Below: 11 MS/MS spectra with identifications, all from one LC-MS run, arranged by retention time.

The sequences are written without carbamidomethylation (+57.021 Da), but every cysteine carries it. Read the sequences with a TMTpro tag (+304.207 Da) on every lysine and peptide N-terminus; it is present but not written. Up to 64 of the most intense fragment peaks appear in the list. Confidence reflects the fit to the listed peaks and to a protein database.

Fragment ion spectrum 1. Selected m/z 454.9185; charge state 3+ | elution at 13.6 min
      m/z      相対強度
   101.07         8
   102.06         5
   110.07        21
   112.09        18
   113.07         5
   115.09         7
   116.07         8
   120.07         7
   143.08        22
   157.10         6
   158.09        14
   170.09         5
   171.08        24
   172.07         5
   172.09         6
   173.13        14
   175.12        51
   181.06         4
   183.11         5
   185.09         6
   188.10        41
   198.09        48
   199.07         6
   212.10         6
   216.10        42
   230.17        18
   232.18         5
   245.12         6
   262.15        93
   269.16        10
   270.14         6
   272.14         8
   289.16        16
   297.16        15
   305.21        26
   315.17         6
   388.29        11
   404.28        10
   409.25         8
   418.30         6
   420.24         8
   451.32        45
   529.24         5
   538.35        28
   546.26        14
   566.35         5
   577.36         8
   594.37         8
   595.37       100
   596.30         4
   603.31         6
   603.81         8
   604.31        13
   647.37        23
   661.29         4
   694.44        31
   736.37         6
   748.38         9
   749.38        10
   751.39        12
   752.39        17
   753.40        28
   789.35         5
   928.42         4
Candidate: IRQDQENR
Confidence: fairly confident
Mods: only the fixed ones; Monoisotopic mass: 1361.7336 Da; Mass error: +0.0 ppm; Share of listed intensity explained: 19%; Order not shown by the fragments: Q5-E6
Peak labels: 175.12 y1, 305.21 whole tag, 112.09 immonium R-NH3, 289.16 y2, 158.09 y1-NH3, 546.26 y4, 101.07 immonium Q, 272.14 y2-NH3, 409.25 b4(2+), 418.30 b1, 529.24 y4-NH3, 789.35 y6, 102.06 immonium E, 928.42 y7-NH3, 661.29 y5

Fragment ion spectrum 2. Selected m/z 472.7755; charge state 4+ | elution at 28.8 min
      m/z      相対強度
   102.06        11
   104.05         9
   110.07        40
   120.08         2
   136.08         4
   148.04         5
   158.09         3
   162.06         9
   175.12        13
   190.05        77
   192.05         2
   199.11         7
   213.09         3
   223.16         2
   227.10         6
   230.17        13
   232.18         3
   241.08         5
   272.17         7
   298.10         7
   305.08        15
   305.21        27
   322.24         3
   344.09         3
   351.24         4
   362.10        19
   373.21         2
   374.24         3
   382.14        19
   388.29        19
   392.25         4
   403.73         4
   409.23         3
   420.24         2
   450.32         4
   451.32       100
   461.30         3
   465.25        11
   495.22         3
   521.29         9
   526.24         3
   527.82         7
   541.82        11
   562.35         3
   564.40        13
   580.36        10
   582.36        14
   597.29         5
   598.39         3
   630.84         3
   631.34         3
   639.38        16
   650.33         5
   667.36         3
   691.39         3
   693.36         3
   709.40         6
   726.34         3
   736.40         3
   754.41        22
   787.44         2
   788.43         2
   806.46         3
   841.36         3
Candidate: SEEKPEEK
Confidence: confident
Mods: only the fixed ones; Monoisotopic mass: 1887.0771 Da; Mass error: -2.2 ppm; Share of listed intensity explained: 31%; Order not shown by the fragments: none
Peak labels: 451.32 y1, 305.21 whole tag, 541.82 b4(2+), 102.06 immonium E, 580.36 y2, 521.29 b2, 709.40 y3, 650.33 b3, 392.25 b1, 403.73 y4(2+), 691.39 y3-H2O, 562.35 y2-H2O, 806.46 y4

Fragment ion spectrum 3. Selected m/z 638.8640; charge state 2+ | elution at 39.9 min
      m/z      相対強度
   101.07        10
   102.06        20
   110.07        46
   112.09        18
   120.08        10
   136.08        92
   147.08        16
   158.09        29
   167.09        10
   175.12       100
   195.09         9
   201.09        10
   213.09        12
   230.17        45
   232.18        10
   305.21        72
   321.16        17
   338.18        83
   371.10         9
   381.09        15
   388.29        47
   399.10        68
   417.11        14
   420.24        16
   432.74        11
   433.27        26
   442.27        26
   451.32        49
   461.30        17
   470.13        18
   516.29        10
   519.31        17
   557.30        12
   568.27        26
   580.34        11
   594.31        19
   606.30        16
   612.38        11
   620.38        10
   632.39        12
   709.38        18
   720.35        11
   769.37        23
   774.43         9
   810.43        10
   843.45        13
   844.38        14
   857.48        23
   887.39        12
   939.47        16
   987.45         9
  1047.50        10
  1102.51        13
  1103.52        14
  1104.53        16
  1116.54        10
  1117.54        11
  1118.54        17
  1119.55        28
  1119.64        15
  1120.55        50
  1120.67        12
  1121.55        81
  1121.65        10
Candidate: DVIEQVNR
Confidence: fairly confident
Mods: only the fixed ones; Monoisotopic mass: 1275.7108 Da; Mass error: +2.1 ppm; Share of listed intensity explained: 22%; Order not shown by the fragments: Q5-N7
Peak labels: 175.12 y1, 305.21 whole tag, 158.09 y1-NH3, 857.48 y7, 102.06 immonium E, 112.09 immonium R-NH3, 519.31 b2, 420.24 b1, 632.39 b3, 516.29 y4, 101.07 immonium Q

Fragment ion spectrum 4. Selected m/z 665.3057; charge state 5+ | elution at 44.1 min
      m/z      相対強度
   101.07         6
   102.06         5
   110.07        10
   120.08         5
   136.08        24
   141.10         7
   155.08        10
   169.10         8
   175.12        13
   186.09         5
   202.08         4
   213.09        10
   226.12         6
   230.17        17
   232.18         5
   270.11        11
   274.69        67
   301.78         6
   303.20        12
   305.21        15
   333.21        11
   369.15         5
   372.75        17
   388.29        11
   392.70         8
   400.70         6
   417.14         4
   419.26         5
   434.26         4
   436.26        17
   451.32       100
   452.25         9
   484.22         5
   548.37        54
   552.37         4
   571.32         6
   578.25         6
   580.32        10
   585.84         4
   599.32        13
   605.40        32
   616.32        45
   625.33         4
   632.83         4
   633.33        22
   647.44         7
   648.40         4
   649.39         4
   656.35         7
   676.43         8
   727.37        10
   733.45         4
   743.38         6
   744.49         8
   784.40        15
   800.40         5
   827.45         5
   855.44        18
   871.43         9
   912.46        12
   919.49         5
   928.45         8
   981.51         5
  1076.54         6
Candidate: MYQGAGPDM[Oxidation]GGAGGM[Oxidation]DDDTPAGGSGGAGPK
Confidence: fairly confident
Mods: oxidation on M9 and oxidation on M15; Monoisotopic mass: 3321.4833 Da; Mass error: +2.6 ppm; Share of listed intensity explained: 62%; Order not shown by the fragments: P7-T19, P20-G25
Peak labels: 451.32 y1, 274.69 y2(2+), 548.37 y2, 605.40 y3, 136.08 immonium Y, 855.44 b5, 436.26 b1, 784.40 b4, 305.21 whole tag, 599.32 b2, 303.20 y3(2+), 912.46 b6, 270.11 GPD internal, 580.32 y11(2+), 727.37 b3, 155.08 GP internal, 213.09 PD internal, 169.10 PA internal, 676.43 y4, 141.10 PA-CO internal, 101.07 immonium Q, 226.12 AGP internal, 578.25 y29(5+), 571.32 a2, 186.09 QG internal, 733.45 y5, 202.08 GGS internal, 417.14 GPDM[Oxidation] internal

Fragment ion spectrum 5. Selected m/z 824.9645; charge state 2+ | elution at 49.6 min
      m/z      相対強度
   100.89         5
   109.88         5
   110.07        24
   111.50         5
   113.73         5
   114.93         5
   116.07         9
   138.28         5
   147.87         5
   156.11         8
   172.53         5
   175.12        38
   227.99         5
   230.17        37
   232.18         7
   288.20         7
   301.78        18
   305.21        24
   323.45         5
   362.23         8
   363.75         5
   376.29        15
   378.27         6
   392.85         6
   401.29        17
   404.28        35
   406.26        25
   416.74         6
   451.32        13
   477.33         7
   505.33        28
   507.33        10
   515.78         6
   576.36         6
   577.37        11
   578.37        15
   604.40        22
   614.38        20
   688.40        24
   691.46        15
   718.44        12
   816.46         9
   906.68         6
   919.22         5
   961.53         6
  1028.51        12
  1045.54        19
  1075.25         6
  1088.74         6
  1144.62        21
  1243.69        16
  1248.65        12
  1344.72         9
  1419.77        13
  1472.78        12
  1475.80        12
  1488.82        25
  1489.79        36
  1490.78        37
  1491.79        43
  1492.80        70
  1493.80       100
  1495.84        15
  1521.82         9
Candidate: TVVNNESAEIIR
Confidence: confident
Mods: only the fixed ones; Monoisotopic mass: 1647.9116 Da; Mass error: +1.7 ppm; Share of listed intensity explained: 28%; Order not shown by the fragments: N5-E6, S7-E9
Peak labels: 175.12 y1, 505.33 b2, 406.26 b1, 305.21 whole tag, 688.40 y6, 604.40 b3, 1045.54 y9, 401.29 y3, 1243.69 y11, 1028.51 y9-NH3, 1248.65 b9, 718.44 b4, 1344.72 b10-NH3, 816.46 parent-NH3(2+), 477.33 a2, 288.20 y2, 961.53 b6, 378.27 a1

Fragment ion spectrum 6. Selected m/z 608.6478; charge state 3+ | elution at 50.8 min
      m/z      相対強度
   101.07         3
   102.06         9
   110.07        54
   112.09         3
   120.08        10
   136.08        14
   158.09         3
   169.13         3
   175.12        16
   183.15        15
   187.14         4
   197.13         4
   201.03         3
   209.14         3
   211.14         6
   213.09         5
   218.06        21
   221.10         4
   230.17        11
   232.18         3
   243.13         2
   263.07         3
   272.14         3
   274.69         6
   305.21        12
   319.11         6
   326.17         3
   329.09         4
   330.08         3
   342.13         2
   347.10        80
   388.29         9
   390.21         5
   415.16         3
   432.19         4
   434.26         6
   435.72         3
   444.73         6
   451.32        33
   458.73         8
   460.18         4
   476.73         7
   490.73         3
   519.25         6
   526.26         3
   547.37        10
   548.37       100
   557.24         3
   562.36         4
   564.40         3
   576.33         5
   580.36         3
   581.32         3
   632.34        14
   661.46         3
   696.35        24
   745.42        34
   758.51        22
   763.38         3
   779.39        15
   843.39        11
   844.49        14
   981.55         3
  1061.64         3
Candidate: EFDM[Oxidation]HVIIETNR
Confidence: confident
Mods: oxidation on M4; Monoisotopic mass: 1822.9208 Da; Mass error: +0.4 ppm; Share of listed intensity explained: 36%; Order not shown by the fragments: T10-N11
Peak labels: 110.07 immonium H, 745.42 y6, 696.35 b3, 175.12 y1, 779.39 b4-CH4SO, 844.49 y7, 632.34 y5, 305.21 whole tag, 843.39 b4, 120.08 immonium F, 102.06 immonium E, 434.26 b1, 519.25 y4, 390.21 y3, 158.09 y1-NH3, 112.09 immonium R-NH3, 490.73 b5(2+), 981.55 y8, 581.32 b2, 272.14 y2-NH3

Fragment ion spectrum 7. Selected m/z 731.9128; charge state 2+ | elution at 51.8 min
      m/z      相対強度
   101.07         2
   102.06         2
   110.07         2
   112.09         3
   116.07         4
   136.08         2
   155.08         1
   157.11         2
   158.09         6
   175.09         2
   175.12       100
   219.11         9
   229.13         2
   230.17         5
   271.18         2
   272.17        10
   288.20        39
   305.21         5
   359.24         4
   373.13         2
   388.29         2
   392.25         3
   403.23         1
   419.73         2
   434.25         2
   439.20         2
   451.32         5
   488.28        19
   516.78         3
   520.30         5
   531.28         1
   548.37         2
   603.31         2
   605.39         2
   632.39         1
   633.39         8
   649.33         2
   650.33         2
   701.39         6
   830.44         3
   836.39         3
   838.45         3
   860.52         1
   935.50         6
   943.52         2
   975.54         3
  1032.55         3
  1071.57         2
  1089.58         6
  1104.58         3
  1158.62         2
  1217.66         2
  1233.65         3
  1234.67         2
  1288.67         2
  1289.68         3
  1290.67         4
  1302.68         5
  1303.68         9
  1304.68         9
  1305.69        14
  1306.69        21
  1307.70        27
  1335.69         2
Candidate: SQIVQDELAR
Confidence: confident
Mods: only the fixed ones; Monoisotopic mass: 1461.8112 Da; Mass error: -0.1 ppm; Share of listed intensity explained: 44%; Order not shown by the fragments: V4-Q5
Peak labels: 175.12 y1, 488.28 y4, 633.39 b3, 158.09 y1-NH3, 520.30 b2, 305.21 whole tag, 359.24 y3, 975.54 b6, 392.25 b1, 830.44 y7, 1104.58 b7, 112.09 immonium R-NH3, 229.13 y2-NH3, 1071.57 y9, 943.52 y8, 605.39 a3, 102.06 immonium E, 373.13 QDE internal, 101.07 immonium Q, 603.31 y5, 1217.66 b8, 157.11 y1-H2O, 860.52 b5

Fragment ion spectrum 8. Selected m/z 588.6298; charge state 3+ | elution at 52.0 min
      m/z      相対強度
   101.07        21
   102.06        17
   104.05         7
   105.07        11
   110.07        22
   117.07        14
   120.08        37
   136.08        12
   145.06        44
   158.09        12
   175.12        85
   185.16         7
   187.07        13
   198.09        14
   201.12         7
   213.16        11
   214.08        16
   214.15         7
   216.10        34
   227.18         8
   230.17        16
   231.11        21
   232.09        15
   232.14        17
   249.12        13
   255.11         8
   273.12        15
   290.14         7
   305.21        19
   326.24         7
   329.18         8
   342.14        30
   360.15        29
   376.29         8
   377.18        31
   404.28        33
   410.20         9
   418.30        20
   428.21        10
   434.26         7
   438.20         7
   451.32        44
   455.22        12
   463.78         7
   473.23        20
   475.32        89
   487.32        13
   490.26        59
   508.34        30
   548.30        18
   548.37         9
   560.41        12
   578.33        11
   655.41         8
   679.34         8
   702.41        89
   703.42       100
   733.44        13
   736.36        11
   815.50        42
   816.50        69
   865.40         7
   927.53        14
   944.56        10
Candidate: ENMGEEDFGK
Confidence: fairly confident
Mods: only the fixed ones; Monoisotopic mass: 1762.8693 Da; Mass error: -1.0 ppm; Share of listed intensity explained: 15%; Order not shown by the fragments: E6-D7
Peak labels: 451.32 y1, 120.08 immonium F, 508.34 y2, 305.21 whole tag, 548.30 b2, 102.06 immonium E, 736.36 b4, 655.41 y3, 679.34 b3, 434.26 b1, 865.40 b5, 104.05 immonium M

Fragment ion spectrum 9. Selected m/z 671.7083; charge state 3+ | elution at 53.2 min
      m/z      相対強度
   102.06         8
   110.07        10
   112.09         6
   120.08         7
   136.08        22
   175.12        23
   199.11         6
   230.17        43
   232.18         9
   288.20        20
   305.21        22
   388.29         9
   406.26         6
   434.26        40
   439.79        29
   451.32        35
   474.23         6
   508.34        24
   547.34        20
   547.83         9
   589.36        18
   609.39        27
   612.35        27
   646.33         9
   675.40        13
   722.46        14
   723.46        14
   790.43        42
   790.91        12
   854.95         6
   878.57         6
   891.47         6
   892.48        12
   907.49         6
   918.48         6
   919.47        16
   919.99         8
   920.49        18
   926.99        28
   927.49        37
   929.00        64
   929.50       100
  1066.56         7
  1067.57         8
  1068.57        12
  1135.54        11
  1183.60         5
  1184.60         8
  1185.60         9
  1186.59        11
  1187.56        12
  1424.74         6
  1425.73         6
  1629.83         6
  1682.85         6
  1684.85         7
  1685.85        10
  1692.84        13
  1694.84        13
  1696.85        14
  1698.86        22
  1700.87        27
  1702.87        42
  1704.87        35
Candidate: EIQDETDRITGK
Confidence: confident
Mods: only the fixed ones; Monoisotopic mass: 2012.1035 Da; Mass error: -0.2 ppm; Share of listed intensity explained: 32%; Order not shown by the fragments: T6-D7
Peak labels: 790.43 b4, 434.26 b1, 451.32 y1, 439.79 y5(2+), 609.39 y3, 612.35 y8(2+), 508.34 y2, 305.21 whole tag, 547.34 b2, 919.47 b5, 675.40 b3, 1135.54 b7, 646.33 b8(2+), 547.83 y7(2+), 102.06 immonium E, 891.47 a5, 878.57 y5, 406.26 a1, 112.09 immonium R-NH3

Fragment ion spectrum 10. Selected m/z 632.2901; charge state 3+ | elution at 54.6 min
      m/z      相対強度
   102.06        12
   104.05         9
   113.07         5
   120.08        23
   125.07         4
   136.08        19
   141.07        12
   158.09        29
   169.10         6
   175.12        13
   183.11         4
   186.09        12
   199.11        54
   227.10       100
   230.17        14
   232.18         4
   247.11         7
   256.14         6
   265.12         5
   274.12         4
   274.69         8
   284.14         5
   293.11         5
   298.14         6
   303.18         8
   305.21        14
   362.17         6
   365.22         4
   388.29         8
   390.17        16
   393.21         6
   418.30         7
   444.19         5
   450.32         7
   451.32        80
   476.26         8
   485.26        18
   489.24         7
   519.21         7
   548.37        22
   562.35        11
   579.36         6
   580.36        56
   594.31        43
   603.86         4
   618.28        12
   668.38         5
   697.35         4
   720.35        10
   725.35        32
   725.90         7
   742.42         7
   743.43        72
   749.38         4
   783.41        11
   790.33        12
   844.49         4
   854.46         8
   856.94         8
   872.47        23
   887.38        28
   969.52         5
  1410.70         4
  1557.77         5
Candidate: SSDMPWPGDEGEQR
Confidence: confident
Mods: only the fixed ones; Monoisotopic mass: 1893.8488 Da; Mass error: -0.2 ppm; Share of listed intensity explained: 24%; Order not shown by the fragments: S1-D3, P5-W6, G8-D9, G11-E12
Peak labels: 594.31 b3, 725.35 b4, 158.09 y1-NH3, 887.38 y8, 305.21 whole tag, 175.12 y1, 618.28 y5, 790.33 y7, 102.06 immonium E, 104.05 immonium M, 303.18 y2, 489.24 y4, 444.19 y8(2+), 697.35 a4

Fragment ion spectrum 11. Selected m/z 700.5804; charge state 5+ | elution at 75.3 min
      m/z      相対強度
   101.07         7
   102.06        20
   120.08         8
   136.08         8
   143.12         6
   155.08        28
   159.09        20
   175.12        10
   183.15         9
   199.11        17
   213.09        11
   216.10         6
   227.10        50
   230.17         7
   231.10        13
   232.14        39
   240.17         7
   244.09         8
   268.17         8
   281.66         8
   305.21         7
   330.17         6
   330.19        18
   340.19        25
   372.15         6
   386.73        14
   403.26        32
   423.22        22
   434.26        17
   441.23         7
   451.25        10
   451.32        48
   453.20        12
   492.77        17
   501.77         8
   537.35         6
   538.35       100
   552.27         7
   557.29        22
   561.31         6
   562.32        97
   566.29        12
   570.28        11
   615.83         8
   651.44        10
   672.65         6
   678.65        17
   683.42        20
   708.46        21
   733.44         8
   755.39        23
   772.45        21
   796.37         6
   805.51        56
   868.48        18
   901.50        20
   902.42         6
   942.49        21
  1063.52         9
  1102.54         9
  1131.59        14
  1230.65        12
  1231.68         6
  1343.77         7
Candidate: EQPLETEVILNEQAPEPEITEPGISK
Confidence: fairly confident
Mods: only the fixed ones; Monoisotopic mass: 3497.8638 Da; Mass error: +0.5 ppm; Share of listed intensity explained: 62%; Order not shown by the fragments: P3-L4, T6-E7, I9-E21
Peak labels: 538.35 y2, 562.32 b2, 805.51 y5, 227.10 PE internal, 451.32 y1, 403.26 y5(2+), 155.08 PG internal, 340.19 PLE internal, 772.45 b4, 708.46 y4, 901.50 b5, 102.06 immonium E, 199.11 PE-CO internal, 434.26 b1, 1131.59 b7, 231.10 ET internal, 453.20 PEPE internal, 1230.65 b8, 213.09 ET-H2O internal, 570.28 PLETE internal, 651.44 y3, 268.17 PGI internal, 244.09 NE internal, 441.23 PLET internal, 101.07 immonium Q, 305.21 whole tag, 216.10 NE-CO internal, 372.15 NEQ internal, 330.17 TEV internal

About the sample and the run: The sample was taken from Arabidopsis thaliana. Experimental condition: material: seedlings; medium: MS solid medium. The digesting enzyme was trypsin. The mass spectrometer used was Q Exactive HF, with HCD as the fragmentation method.